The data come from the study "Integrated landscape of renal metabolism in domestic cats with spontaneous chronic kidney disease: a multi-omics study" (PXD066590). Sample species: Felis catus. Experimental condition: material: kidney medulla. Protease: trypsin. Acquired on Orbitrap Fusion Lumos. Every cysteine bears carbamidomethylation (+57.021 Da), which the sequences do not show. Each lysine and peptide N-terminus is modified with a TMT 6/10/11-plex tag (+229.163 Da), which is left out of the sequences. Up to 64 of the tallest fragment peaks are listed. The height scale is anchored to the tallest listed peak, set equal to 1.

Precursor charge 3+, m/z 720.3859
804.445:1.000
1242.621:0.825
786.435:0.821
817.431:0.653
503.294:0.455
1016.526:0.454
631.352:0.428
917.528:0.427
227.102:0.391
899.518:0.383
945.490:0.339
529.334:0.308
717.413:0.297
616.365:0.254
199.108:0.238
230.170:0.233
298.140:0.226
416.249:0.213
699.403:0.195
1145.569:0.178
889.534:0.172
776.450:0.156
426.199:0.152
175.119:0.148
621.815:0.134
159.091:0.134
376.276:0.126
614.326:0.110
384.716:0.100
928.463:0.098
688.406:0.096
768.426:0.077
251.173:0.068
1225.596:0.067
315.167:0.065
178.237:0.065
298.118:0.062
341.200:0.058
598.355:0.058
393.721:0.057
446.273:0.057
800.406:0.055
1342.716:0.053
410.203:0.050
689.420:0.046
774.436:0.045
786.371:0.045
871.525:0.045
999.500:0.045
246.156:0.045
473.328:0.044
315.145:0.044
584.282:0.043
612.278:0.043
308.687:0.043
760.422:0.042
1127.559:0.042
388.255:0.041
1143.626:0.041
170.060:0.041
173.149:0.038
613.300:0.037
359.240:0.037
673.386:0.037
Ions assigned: 175.119: y1, 246.156: y2, 359.240: y3, 446.273: y4, 503.294: y5, 631.352: y6, 817.431: y7, 945.490: y8, 1016.526: y9, 1145.569: y10, 1242.621: y11, 621.815: y11 2+, 416.249: b1, 529.334: b2, 616.365: b3, 717.413: b4, 804.445: b5, 917.528: b6, 1143.626: b8, 1342.716: b10, 614.326: y6-NH3, 800.406: y7-NH3, 928.463: y8-NH3, 999.500: y9-NH3, 1127.559: y10-H2O, 1225.596: y11-NH3, 613.300: y11-NH3 2+, 598.355: b3-H2O, 699.403: b4-H2O, 786.435: b5-H2O, 899.518: b6-H2O, 388.255: a1, 689.420: a4, 776.450: a5, 889.534: a6, 199.108: internal PE-CO, 227.102: internal PE, 298.140: internal PEA, 315.145: internal QW, 426.199: internal PEAQ, 612.278: internal PEAQW, 159.091: imm(W), 230.170: whole tag
Call: WLSTSIPEAQWQGSLAR
Assignment confidence: 99%
Alternative assignments: none
Calculated monoisotopic mass: 2158.1374 Da; Share of listed intensity explained: 89%; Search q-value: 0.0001; Protein's organism: Felis catus; Observed mass: 2158.136 Da